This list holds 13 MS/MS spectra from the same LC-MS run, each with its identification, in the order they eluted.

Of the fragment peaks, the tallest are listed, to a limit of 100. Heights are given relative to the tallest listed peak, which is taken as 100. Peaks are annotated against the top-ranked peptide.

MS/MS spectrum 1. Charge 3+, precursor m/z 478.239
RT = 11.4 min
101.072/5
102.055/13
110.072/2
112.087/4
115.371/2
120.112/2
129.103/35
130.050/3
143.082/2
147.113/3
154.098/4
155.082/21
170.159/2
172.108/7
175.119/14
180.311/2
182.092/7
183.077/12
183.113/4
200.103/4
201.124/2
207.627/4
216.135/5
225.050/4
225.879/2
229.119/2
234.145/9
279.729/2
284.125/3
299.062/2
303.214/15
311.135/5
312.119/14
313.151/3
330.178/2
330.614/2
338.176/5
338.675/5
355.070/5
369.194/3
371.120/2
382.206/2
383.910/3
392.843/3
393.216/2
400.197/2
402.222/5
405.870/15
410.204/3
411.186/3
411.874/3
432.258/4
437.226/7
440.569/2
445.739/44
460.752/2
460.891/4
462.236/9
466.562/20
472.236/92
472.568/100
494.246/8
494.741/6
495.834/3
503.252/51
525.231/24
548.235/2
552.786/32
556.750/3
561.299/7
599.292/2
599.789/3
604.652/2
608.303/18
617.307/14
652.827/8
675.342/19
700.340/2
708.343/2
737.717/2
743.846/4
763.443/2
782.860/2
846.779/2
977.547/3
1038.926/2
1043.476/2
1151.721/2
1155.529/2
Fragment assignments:
101.072  a1
102.055  E immonium
112.087  R-17 immonium
172.108  a2
175.119  y1
182.092  b2-18
183.077  b2-17
200.103  b2
201.124  internal-EV-28
207.627  y3-18(2+)
216.135  internal-SK
229.119  internal-EV
303.214  y2
311.135  b3-18
312.119  b3-17
330.178  internal-SKN
338.176  y5(2+)
393.216  y6-18(2+)
402.222  y6(2+)
410.204  b4-18
411.186  b4-17
411.874  y10(3+)
432.258  y3
437.226  y7-17(2+)
445.739  y7(2+)
472.236  precursor-18(3+)
472.568  precursor-17(3+)
494.246  y8-18(2+)
494.741  y8-17(2+)
503.252  y8(2+)
525.231  b5-18
552.786  y9(2+)
556.750  b10-18(2+)
561.299  y4
608.303  y10-18(2+)
617.307  y10(2+)
652.827  y11(2+)
675.342  y5
Sequence: QAEVDSKNEEKR (confidence 99%)
Modifications: none
Molecular formula: C57H97N19O24
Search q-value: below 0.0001

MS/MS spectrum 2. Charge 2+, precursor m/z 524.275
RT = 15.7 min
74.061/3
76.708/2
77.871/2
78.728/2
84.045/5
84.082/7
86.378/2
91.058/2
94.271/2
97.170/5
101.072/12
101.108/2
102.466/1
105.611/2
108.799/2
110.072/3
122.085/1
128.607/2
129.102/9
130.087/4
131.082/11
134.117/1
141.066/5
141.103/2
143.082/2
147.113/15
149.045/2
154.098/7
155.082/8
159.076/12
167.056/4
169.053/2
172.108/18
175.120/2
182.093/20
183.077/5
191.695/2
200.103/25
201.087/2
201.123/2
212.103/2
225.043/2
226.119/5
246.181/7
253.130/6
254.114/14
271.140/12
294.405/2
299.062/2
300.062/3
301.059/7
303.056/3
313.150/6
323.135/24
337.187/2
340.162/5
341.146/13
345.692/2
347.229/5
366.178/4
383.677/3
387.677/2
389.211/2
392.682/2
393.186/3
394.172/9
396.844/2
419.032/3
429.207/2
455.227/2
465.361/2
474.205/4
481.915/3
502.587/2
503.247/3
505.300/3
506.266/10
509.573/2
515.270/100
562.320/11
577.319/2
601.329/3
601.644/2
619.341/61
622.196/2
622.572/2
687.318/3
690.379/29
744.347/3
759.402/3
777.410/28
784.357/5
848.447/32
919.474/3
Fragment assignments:
74.061  T immonium
84.045  Q-17 immonium
84.082  K-17 immonium
101.072  a1
101.108  K immonium
129.102  y1-18
130.087  y1-17
131.082  internal-AS-28
141.066  internal-AS-18
143.082  internal-AA
147.113  y1
159.076  internal-AS
172.108  a2
182.093  b2-18
183.077  b2-17
200.103  b2
201.123  internal-TV
246.181  y2
253.130  b3-18
254.114  b3-17
271.140  b3
340.162  b4-18
341.146  b4-17
345.692  y8(2+)
347.229  y3
389.211  y9(2+)
429.207  b5
505.300  y5
515.270  precursor-18(2+)
562.320  y6
601.329  y7-18
619.341  y7
690.379  y8
759.402  y9-18
777.410  y9
784.357  b10-18
848.447  y10
Sequence: QAASAGGSATVK (confidence 99%)
Modifications: none
Molecular formula: C42H74N14O17
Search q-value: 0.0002
From protein: Trithorax group protein osa (osa, Q8IN94)
Position in protein: 2533-2544

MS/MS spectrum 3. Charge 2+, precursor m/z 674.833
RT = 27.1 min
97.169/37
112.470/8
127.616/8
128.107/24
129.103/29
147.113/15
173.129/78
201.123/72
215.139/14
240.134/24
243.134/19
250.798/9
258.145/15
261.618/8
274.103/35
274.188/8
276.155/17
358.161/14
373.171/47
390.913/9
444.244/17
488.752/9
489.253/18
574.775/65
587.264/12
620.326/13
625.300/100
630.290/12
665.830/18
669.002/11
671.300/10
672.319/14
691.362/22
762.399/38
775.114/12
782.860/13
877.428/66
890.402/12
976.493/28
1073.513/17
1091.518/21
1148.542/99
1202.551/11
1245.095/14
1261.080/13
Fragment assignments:
129.103  y1-18
147.113  y1
173.129  a2
201.123  b2
240.134  b3-18
258.145  b3
274.103  internal-TGD
276.155  y2
373.171  b4
488.752  y9(2+)
574.775  y11(2+)
587.264  b6
620.326  y5
625.300  y12(2+)
665.830  precursor-18(2+)
691.362  y6
762.399  y7
877.428  y8
976.493  y9
1073.513  b11
1091.518  y10
1148.542  y11
1202.551  b12
Sequence: VTGDVDAASKEEK (confidence 99%)
Modifications: none
Molecular formula: C55H93N15O24
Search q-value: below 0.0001
From protein: Protein suppressor of white apricot (su(w[a]), P12297)
Position in protein: 527-539

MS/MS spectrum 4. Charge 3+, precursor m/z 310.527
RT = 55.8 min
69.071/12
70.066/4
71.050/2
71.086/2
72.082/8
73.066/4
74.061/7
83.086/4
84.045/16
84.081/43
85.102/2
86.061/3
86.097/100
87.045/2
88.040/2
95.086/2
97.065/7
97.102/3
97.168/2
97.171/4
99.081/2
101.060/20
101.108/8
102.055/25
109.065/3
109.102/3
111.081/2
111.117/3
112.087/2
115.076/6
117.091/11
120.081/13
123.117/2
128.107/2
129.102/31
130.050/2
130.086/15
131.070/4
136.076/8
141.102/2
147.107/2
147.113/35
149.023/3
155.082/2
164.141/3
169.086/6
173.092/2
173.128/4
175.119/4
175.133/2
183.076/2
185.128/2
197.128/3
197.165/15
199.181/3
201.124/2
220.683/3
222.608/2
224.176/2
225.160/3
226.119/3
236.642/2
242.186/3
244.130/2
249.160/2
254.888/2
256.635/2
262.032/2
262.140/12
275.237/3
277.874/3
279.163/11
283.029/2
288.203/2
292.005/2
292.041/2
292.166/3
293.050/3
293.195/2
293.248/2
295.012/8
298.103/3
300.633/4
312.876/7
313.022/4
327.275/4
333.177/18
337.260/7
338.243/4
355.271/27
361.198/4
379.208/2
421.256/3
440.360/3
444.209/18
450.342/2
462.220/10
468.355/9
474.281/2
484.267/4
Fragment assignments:
74.061  y1(2+)
84.045  E-18 immonium
84.081  K-17 immonium
86.097  L/I immonium
88.040  D immonium
101.108  a1
102.055  E immonium
129.102  y1-18
130.086  y1-17
147.113  y1
222.608  y4-18(2+)
224.176  b2-18
225.160  b2-17
242.186  b2
244.130  y2-18
262.140  y2
327.275  a3
333.177  y3
337.260  b3-18
338.243  b3-17
355.271  b3
440.360  a4
444.209  y4-18
450.342  b4-18
462.220  y4
468.355  b4
Sequence: KLIIEADK (confidence 99%)
Modifications: none
Molecular formula: C42H76N10O13
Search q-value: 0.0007

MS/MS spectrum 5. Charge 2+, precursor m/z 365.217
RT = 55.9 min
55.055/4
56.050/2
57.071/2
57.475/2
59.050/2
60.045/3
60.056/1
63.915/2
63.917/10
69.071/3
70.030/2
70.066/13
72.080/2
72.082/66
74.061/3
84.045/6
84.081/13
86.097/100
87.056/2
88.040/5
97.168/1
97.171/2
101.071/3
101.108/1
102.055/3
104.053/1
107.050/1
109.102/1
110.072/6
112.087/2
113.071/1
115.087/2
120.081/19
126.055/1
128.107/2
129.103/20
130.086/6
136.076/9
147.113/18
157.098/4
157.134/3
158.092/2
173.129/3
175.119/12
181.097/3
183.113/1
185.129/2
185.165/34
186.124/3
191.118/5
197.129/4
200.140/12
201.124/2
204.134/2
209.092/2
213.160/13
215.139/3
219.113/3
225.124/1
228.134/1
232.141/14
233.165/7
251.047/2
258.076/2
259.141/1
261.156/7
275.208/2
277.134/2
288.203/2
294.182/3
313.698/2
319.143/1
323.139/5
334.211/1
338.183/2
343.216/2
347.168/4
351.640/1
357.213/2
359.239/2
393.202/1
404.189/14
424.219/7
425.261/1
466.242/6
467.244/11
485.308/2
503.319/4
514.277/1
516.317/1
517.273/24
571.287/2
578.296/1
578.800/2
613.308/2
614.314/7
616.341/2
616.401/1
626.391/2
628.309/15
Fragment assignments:
72.082  V immonium
86.097  L/I immonium
88.040  D immonium
112.087  R-17 immonium
158.092  y1-17
175.119  y1
185.165  a2
213.160  b2
232.141  y2
259.141  y5(2+)
347.168  y3
517.273  y5
616.341  y6
Sequence: IVAVDGR (confidence 90%)
Modifications: none
Molecular formula: C31H56N10O10
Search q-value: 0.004

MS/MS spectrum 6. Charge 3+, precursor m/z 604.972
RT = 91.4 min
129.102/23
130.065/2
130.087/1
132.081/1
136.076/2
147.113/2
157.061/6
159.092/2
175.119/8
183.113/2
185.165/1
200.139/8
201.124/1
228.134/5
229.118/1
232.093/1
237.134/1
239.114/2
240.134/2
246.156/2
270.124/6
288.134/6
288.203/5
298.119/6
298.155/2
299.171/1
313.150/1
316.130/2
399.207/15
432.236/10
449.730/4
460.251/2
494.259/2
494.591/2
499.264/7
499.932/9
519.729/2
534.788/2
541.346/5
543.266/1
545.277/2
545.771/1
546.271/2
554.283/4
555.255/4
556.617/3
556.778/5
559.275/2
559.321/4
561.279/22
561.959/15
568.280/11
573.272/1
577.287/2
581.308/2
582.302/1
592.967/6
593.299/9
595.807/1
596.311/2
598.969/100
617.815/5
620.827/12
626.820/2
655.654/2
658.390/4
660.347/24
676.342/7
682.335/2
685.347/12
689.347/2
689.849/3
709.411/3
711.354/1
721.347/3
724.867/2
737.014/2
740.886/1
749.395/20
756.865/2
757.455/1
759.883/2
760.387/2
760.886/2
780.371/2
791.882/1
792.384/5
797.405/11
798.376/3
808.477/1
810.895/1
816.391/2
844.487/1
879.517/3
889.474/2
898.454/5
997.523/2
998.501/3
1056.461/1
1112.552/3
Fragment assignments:
159.092  W immonium
175.119  y1
183.113  internal-VT-18
201.124  internal-VT
229.118  internal-VE
237.134  internal-HV
239.114  internal-TH
246.156  y2
288.134  a2
298.119  b2-18
316.130  b2
399.207  y6(2+)
432.236  y3
449.730  y7(2+)
499.264  y8(2+)
499.932  y12(3+)
543.266  y4-18
555.255  b4-18
556.778  y9(2+)
561.279  y4
561.959  y13(3+)
568.280  b9-18(2+)
573.272  b4
577.287  b9(2+)
598.969  precursor-18(3+)
617.815  b10-18(2+)
620.827  y10(2+)
626.820  b10(2+)
660.347  y5
676.342  y11-18(2+)
682.335  b11-18(2+)
685.347  y11(2+)
740.886  y12-17(2+)
749.395  y12(2+)
797.405  y6
798.376  b6-18
810.895  b13-18(2+)
816.391  b6
898.454  y7
997.523  y8
998.501  b8-18
1112.552  y9
Sequence: EWKEKDVTHVEWAR (confidence 99%)
Modifications: none
Molecular formula: C82H121N23O24
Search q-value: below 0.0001
From protein: Adenylyl cyclase-associated protein (capt, Q9VPX6)
Position in protein: 489-502

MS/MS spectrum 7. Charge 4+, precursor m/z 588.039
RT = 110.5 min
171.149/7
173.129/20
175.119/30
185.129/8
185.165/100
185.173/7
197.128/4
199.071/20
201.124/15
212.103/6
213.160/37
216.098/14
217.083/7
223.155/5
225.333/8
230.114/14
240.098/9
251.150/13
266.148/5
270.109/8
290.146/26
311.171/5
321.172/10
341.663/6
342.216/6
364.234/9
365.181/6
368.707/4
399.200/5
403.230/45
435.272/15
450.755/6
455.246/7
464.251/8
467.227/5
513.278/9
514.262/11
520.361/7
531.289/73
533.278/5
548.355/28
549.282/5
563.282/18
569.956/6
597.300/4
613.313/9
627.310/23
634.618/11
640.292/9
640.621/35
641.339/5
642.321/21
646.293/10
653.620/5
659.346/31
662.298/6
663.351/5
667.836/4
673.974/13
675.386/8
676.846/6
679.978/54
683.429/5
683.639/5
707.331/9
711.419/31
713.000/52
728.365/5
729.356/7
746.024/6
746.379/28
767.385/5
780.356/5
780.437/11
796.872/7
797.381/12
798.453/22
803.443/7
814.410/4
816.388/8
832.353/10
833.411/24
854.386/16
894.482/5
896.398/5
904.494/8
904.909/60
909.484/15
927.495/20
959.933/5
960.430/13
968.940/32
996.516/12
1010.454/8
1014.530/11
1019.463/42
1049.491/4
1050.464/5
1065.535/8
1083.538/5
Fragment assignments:
185.165  a2
201.124  y2-17
213.160  b2
641.339  b11-18(2+)
646.293  y15(3+)
667.836  y10(2+)
679.978  y16(3+)
713.000  y17(3+)
746.024  y18(3+)
796.872  y12(2+)
832.353  y6
854.386  y13(2+)
896.398  y14-17(2+)
904.909  y14(2+)
959.933  y15-18(2+)
960.430  y15-17(2+)
968.940  y15(2+)
1010.454  y16-18(2+)
1019.463  y16(2+)
1050.464  y8
Sequence: LVVTQTDEERKAFEEQC(+125.05)AK (confidence 99%)
Modifications: N-ethylmaleimide on C17
Molecular formula: C100H161N27O36S
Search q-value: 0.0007
From protein: RNA-binding protein 4F (Rnp4F, Q9W4D2)
Position in protein: 210-228
Probably mixed in: ALIHLYSESSQQIDR (3+), giving y1 175.119, b2 185.129, y2 290.146, y3 403.230, b4 435.272, y4 531.289, b5 548.355, y5 659.346, b6 711.419, y6 746.379, b7 798.453, y7 833.411, b8 927.495, b9 1014.530, y9 1049.491

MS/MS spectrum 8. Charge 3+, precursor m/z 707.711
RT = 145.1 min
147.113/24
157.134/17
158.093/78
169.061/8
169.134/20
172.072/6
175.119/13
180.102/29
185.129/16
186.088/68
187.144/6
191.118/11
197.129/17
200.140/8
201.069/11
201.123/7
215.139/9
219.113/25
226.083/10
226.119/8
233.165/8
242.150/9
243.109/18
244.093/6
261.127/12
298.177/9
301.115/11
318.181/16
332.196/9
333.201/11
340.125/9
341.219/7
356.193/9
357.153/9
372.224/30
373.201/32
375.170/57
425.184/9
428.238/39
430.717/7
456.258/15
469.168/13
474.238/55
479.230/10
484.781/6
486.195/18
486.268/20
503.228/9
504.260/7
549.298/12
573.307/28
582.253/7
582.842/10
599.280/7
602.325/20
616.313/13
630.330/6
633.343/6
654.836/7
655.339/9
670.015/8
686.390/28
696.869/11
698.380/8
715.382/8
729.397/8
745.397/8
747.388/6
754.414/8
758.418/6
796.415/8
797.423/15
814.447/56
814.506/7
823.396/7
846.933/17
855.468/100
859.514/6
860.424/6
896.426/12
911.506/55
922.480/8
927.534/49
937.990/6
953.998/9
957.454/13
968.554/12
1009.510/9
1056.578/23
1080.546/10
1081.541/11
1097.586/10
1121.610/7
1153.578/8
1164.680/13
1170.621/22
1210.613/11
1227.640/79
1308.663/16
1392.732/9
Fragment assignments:
147.113  y1
197.129  b2-64
261.127  b2
341.219  internal-NLI
356.193  internal-QNL
425.184  internal-C(+125.05)PV
428.238  y8(2+)
484.781  y9(2+)
486.268  y4
503.228  b4
582.842  y11(2+)
616.313  b5
670.015  y17(3+)
696.869  y12(2+)
729.397  b6
758.418  y7
855.468  y8
957.454  b7
968.554  y9
1153.578  b9
1164.680  y11
1392.732  y12
Sequence: IM(+15.99)QNLIC(+125.05)PVLPGSKPNQK (confidence 98%)
Modifications: oxidation on M2 and N-ethylmaleimide on C7
Molecular formula: C93H157N25O27S2
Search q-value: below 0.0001
From protein: Protein purity of essence (poe, Q9VLT5)
Position in protein: 4134-4151

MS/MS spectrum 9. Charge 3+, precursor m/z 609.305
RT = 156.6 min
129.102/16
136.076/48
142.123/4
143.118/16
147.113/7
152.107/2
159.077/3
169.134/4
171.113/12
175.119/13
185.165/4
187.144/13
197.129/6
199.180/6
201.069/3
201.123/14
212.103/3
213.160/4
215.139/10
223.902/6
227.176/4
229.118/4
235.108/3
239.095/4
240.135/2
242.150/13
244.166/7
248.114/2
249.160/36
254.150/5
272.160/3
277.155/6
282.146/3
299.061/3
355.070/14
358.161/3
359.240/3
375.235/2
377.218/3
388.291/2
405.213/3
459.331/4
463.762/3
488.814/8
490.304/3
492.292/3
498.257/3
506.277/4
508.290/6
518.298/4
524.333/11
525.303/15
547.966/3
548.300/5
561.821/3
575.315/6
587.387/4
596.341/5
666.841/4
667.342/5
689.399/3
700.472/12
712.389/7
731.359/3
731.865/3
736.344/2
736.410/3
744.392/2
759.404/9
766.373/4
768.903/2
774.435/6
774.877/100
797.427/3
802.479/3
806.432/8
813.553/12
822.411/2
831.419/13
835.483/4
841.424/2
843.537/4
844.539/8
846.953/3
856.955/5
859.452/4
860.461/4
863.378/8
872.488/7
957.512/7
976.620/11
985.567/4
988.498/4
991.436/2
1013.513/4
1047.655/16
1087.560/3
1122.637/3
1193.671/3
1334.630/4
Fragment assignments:
175.119  y1
199.180  a2
227.176  b2
375.235  y3
492.292  b4
506.277  y4
736.344  y11(2+)
736.410  b6
835.483  b7
863.378  y6
991.436  y7
1334.630  y10
Sequence: LLQHPFVQC(+125.05)EMSLR (confidence 90%)
Modifications: N-ethylmaleimide on C9
Molecular formula: C81H128N22O22S2
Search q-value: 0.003
From protein: non-specific serine/threonine protein kinase (hppy, A1ZBH7)
Position in protein: 277-290
Probably mixed in: LTSM(+15.99)ALAHLLYAPPSPK (3+), giving y1 147.113, b2 215.139, y2 244.166, y5 525.303, y6 596.341, y7 759.404, b8 841.424, y8 872.488, y9 985.567, y10 1122.637, y11 1193.671

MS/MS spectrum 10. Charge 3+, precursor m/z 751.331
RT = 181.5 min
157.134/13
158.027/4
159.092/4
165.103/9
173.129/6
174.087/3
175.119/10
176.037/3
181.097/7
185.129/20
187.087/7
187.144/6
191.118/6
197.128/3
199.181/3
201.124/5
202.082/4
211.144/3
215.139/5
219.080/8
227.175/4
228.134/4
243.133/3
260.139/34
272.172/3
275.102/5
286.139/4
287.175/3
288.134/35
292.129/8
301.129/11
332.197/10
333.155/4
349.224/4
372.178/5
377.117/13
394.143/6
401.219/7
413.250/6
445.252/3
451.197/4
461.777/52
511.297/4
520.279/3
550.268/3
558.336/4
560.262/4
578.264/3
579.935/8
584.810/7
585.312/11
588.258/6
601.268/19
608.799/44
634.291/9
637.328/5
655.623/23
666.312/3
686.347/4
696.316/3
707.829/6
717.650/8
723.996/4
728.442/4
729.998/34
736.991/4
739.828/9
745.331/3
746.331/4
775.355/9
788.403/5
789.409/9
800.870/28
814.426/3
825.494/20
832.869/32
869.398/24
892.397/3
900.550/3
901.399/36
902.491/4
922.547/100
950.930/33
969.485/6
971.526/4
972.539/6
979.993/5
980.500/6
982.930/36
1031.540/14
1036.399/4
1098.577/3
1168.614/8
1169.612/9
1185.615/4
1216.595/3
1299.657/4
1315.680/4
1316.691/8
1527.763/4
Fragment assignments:
159.092  W immonium
175.119  y1
260.139  a2
286.139  y4-18(2+)
288.134  b2
451.197  b3
560.262  a4
588.258  b4
601.268  y13(3+)
608.799  y9(2+)
655.623  y14(3+)
666.312  y10(2+)
707.829  y11-64(2+)
717.650  y15(3+)
729.998  precursor-64(3+)
739.828  y11(2+)
745.331  precursor-18(3+)
775.355  y5
800.870  y12-64(2+)
832.869  y12(2+)
869.398  y13-64(2+)
892.397  y13-18(2+)
901.399  y13(2+)
950.930  y14-64(2+)
982.930  y14(2+)
1036.399  b7
1216.595  y9
Sequence: TWYHWM(+15.99)DGIRDWC(+125.05)VSR (confidence 99%)
Modifications: oxidation on M6 and N-ethylmaleimide on C13
Molecular formula: C102H138N28O27S2
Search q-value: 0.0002

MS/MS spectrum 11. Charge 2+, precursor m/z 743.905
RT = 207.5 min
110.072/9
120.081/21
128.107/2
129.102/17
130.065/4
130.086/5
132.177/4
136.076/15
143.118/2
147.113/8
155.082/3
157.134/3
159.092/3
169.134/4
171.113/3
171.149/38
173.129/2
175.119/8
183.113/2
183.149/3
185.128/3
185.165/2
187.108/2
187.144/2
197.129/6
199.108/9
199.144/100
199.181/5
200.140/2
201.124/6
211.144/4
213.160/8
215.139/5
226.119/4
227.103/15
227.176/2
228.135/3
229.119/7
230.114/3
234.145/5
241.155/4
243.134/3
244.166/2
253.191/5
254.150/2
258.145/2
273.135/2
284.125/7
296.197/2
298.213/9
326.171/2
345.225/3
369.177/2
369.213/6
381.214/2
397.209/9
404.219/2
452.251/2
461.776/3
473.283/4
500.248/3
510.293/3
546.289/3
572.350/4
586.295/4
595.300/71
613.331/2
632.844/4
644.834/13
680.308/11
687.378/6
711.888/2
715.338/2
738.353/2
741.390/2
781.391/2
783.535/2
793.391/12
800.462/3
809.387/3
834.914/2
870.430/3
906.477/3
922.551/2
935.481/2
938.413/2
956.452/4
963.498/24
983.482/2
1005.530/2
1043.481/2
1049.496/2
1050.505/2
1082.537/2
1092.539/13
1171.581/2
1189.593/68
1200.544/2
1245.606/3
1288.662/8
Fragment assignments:
120.081  F immonium
129.102  y1-18
130.086  y1-17
143.118  internal-GI-28
147.113  y1
169.134  internal-VP-28
171.113  internal-GI
171.149  a2
197.129  internal-VP
199.108  internal-PE-28
199.144  b2
199.181  internal-II-28
227.103  internal-PE
227.176  internal-II
234.145  y2
284.125  internal-PEG
296.197  internal-VVP
298.213  b3
326.171  internal-VPE
381.214  y3
397.209  internal-PEGI
452.251  y4
510.293  internal-PEGII
586.295  y10-18(2+)
595.300  y10(2+)
644.834  y11(2+)
680.308  y5
738.353  internal-PEGIIC(+125.05)
793.391  y6
906.477  y7
963.498  y8
1092.539  y9
1171.581  y10-18
1189.593  y10
1288.662  y11
Sequence: VVVPEGIIC(+125.05)AFSK (confidence 99%)
Modifications: N-ethylmaleimide on C9
Molecular formula: C69H111N15O19S
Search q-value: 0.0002
From protein: Eukaryotic translation initiation factor 2-alpha kinase (PEK, Q9NIV1)
Position in protein: 295-307

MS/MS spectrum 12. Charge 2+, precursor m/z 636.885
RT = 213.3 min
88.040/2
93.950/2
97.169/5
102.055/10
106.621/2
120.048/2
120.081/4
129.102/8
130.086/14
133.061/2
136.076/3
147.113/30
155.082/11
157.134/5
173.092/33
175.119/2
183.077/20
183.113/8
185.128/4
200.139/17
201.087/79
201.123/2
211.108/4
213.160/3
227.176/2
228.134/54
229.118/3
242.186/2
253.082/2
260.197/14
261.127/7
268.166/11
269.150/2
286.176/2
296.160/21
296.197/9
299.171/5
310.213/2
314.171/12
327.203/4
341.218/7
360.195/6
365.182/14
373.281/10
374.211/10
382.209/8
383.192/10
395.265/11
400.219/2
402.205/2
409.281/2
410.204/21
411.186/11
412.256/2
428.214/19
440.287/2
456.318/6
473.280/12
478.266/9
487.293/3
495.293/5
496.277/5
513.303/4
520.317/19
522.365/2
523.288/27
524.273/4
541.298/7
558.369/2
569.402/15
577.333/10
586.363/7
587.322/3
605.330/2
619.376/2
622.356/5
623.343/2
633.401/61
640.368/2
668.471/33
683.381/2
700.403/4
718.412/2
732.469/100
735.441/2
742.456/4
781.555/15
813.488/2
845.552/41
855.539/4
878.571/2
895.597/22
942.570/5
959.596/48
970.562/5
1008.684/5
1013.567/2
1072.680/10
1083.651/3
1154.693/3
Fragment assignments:
102.055  a1
129.102  y1-18
130.086  y1-17
147.113  y1
157.134  internal-AL-28
173.092  a2
183.077  b2-18
185.128  internal-AL
200.139  internal-LN-28
201.087  b2
213.160  internal-IV
227.176  internal-LI
228.134  internal-LN
242.186  y2-18
260.197  y2
261.127  internal-LM(+15.99)
286.176  a3
296.160  b3-18
299.171  internal-ALN
314.171  b3
327.203  internal-NIV
341.218  internal-LNI
360.195  internal-VLM(+15.99)
373.281  y3
374.211  internal-LM(+15.99)L
400.219  a4
410.204  b4-18
411.186  b4-17
412.256  internal-ALNI
428.214  b4
440.287  internal-LNIV
456.318  y4-64
473.280  internal-IVLM(+15.99)
487.293  internal-LM(+15.99)LI
513.303  a5
520.317  y4
523.288  b5-18
524.273  b5-17
541.298  b5
569.402  y5-64
622.356  b6-18
623.343  b6-17
633.401  y5
640.368  b6
668.471  y6-64
732.469  y6
735.441  b7-18
781.555  y7-64
845.552  y7
895.597  y8-64
942.570  y8-17
959.596  y8
1008.684  y9-64
1013.567  b9
1072.680  y9
Sequence: EALNIVLM(+15.99)LIK (confidence 99%)
Modifications: oxidation on M8
Molecular formula: C58H105N13O16S
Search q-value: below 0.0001
From protein: Proteasome-associated protein ECM29 homolog (CG8858, Q9V677)
Position in protein: 1827-1837

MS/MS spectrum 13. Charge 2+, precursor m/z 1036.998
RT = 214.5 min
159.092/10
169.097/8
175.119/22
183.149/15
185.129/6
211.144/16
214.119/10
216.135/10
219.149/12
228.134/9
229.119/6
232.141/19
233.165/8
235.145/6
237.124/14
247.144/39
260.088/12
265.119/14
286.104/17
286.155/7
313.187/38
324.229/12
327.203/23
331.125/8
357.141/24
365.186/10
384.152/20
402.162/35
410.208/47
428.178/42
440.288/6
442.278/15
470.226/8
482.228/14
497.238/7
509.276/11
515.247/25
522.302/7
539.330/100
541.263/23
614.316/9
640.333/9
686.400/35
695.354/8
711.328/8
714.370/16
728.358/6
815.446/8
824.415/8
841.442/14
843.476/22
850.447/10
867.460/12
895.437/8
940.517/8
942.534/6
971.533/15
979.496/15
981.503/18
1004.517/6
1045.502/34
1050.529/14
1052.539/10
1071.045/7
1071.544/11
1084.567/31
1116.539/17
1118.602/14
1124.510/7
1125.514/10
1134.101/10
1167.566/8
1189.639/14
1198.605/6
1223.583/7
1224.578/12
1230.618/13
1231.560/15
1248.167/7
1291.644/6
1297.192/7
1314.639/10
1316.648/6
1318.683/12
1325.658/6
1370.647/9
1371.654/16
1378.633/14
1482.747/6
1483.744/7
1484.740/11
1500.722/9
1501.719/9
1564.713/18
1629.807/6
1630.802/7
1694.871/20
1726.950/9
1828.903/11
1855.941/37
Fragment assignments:
159.092  W immonium
219.149  a2
247.144  b2
410.208  b3
482.228  y4
509.276  b4
695.354  b5
824.415  b6-18
981.503  y9-64
1045.502  y9
1052.539  y10-64
1116.539  y10
1167.566  y11-64
1231.560  y11
1314.639  y12-64
1378.633  y12
1500.722  y13-64
1501.719  y13-64 13C
1564.713  y13
Sequence: VFYVWFDAPFGYVSM(+15.99)TK (confidence 99%)
Modifications: oxidation on M15
Molecular formula: C103H137N19O25S
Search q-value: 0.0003
From protein: Methionine--tRNA ligase, cytoplasmic (MetRS, A1ZBE9)
Position in protein: 504-520

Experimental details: Material from Drosophila melanogaster was analysed. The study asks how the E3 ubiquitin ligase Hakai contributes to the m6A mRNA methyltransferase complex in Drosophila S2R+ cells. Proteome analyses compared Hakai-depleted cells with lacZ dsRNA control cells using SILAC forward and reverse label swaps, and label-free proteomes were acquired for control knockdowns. The digest was prepared with trypsin. Acquired on Q Exactive Plus with HCD.